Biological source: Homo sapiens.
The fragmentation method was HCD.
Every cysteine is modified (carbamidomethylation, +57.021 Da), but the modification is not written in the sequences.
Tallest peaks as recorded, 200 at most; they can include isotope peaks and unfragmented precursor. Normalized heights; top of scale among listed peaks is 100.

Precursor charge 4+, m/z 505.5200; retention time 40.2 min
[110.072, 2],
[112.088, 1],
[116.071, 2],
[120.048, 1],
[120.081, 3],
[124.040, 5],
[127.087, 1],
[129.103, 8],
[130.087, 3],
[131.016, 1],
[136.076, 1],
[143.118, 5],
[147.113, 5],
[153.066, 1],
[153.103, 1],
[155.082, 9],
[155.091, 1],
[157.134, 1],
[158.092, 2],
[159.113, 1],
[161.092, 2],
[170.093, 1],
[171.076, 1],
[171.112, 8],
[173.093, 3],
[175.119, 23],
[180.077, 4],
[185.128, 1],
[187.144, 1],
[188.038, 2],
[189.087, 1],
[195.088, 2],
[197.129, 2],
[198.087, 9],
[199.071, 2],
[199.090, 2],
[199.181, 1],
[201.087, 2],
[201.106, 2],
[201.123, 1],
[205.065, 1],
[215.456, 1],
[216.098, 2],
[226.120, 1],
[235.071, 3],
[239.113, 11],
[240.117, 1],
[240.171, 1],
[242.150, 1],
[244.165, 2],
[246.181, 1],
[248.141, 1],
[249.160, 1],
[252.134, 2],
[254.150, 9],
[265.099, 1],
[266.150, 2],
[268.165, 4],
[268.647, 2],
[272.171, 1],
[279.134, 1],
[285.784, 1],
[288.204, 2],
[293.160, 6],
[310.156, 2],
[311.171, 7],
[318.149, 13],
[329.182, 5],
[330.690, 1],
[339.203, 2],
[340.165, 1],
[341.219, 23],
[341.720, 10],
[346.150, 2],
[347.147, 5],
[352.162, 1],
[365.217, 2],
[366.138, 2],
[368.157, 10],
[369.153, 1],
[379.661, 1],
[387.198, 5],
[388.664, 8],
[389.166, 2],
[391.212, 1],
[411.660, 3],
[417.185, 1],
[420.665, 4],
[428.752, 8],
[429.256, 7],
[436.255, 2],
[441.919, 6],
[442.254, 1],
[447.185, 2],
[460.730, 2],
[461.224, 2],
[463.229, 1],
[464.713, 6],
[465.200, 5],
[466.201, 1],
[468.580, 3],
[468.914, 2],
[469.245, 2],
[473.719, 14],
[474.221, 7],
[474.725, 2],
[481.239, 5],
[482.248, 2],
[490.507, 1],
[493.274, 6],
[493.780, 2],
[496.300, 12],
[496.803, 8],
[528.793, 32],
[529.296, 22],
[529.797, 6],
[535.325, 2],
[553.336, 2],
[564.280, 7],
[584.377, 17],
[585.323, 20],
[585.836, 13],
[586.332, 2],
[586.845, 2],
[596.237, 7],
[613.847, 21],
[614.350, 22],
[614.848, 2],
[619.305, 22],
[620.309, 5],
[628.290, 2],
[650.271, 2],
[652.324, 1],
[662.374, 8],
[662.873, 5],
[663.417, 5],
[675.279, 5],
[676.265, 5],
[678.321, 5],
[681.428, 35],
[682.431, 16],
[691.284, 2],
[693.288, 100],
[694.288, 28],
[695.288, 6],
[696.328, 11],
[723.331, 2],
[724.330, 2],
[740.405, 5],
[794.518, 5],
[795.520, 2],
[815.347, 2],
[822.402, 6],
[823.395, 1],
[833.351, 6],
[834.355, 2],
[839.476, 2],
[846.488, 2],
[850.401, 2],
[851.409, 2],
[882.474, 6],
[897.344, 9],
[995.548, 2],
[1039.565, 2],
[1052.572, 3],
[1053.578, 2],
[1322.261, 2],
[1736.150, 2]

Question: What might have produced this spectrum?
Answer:
  THELTNPGIAEVTIRPDR	confident

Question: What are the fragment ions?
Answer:
- y9++, 528.793
- y1, 175.119
- y9++ isotope, 529.296
- y11++ isotope, 614.350
- y11++, 613.847
- b2, 239.113
- b6, 696.328
- b3, 368.157
- y7++, 428.752
- y12++, 662.374
- b5-H2O, 564.280
- y7++ isotope, 429.256
- y12+++, 441.919
- y16-NH3++, 882.474
- y9++ 2nd isotope, 529.797
- y8++, 493.274
- y3, 387.198
- y12++ isotope, 662.873
- b4, 481.239
- y6-NH3, 740.405
- b6-H2O, 678.321
- y8+++, 329.182
- int(PGI), 268.165
- y7-NH3, 839.476
- int(PGIA), 339.203
- y11++ 2nd isotope, 614.848
- y8++ isotope, 493.780
- y1-NH3, 158.092
- b8, 850.401
- y9-NH3, 1039.565
- immonium H, 110.072
- b9++, 482.248
- immonium R-NH3, 112.088
- y12+++ isotope, 442.254
- b4-H2O, 463.229
- a3, 340.165
- int(GIA), 242.150
- b2 isotope, 240.117

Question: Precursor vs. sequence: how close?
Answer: The error is -1.8 ppm, given a calculated m/z of 505.5209.

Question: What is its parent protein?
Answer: Guanine nucleotide-binding protein subunit beta-like protein 1 (GNB1L, Q9BYB4), residues 248 to 265.

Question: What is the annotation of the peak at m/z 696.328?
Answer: The peak at m/z 696.328 is b6: the first 6 residues (THELTN), charge 1+.

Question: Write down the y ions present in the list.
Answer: y1, y3, y7, y8, y9, y11 and y12.